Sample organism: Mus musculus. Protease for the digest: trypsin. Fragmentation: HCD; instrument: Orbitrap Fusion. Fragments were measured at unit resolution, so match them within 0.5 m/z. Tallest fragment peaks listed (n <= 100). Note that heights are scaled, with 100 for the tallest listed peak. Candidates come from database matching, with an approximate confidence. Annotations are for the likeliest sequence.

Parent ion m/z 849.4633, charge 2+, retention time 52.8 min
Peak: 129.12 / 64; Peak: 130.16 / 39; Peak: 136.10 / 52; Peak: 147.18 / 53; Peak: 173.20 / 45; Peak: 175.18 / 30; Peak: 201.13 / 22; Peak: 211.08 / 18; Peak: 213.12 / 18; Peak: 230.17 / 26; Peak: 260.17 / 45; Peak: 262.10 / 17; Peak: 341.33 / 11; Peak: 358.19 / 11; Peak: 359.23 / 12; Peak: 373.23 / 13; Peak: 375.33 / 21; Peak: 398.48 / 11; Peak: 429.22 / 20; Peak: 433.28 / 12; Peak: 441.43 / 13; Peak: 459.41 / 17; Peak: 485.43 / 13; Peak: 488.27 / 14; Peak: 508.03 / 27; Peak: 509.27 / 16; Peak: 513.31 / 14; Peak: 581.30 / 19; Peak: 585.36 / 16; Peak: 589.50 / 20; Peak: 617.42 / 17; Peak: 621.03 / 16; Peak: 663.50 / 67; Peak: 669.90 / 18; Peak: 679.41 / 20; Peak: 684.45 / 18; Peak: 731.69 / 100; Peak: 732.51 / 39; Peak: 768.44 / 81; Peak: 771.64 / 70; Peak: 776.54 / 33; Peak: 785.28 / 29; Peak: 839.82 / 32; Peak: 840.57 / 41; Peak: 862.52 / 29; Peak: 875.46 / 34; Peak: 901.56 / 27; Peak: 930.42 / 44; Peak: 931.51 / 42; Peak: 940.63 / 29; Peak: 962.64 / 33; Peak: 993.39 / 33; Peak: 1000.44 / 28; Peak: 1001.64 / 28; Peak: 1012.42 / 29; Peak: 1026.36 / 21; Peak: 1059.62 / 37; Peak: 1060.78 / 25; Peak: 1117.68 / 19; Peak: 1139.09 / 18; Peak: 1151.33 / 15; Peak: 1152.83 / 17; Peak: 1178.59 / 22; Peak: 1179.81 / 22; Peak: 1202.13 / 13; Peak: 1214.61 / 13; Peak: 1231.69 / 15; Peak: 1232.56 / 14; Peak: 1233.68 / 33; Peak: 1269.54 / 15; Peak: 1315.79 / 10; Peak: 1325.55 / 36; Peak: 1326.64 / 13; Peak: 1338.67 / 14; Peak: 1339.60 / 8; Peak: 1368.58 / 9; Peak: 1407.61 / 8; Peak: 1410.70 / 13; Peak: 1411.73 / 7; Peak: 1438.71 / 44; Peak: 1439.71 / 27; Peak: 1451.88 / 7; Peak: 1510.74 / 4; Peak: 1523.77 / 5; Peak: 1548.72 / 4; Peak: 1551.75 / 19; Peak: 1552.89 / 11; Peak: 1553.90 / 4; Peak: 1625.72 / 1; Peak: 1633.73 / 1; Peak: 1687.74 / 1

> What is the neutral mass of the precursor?
The m/z less the proton mass (1.00728), all multiplied by 2, is 1696.912 Da.

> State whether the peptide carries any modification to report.
The answer is no.

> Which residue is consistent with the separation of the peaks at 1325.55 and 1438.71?
The gap amounts to 113.16; the matching residue is leucine or isoleucine (L/I) at residue mass 113.08.

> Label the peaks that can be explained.
y1 = 147.18, y2 = 260.17, y3 = 373.23, y8 = 930.42, y9 = 1059.62, b4 = 429.22, b7 = 768.44, b8^2 = 433.28, b9 = 962.64, b11 = 1178.59, b12 = 1325.55, b12^2 = 663.50, b13 = 1438.71, b14 = 1551.75, b14^2 = 776.54, y1-H2O = 129.12, a14 = 1523.77, precursor-H2O^2 = 840.57, y9 13C = 1060.78, b12 13C = 1326.64, b13 13C = 1439.71, b14 13C = 1552.89

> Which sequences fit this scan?
ASNRPLEPPSEFIIK, probability 99%

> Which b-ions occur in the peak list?
b4, b7, b8, b9, b11, b12, b13 and b14.

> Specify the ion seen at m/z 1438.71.
The ion observed at m/z 1438.71 is b13. It represents the first 13 residues (ASNRPLEPPSEFI), charge 1+.

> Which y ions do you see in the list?
y1, y2, y3, y8 and y9.